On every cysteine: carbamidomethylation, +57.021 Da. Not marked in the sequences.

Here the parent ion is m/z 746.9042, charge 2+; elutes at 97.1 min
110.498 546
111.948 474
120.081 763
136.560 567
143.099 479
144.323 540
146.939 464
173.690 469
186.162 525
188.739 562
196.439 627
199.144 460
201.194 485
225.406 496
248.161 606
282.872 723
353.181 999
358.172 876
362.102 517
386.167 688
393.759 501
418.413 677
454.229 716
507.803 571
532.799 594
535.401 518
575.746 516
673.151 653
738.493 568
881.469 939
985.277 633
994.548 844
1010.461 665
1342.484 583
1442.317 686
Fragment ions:
881.469  y(8)
994.548  y(9) +I
386.167  b(4)
358.172  a(4)
Peptide call: GDNVLINTYSGVLK - tentative
Observed mass: 1491.794 Da

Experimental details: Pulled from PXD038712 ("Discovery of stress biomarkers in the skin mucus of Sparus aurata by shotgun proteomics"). The sample comes from Sparus aurata. Recorded for this sample: material: skin mucus; treatment: hypoxia. Digestion was done with trypsin. The experiment used Q Exactive as its mass spectrometer.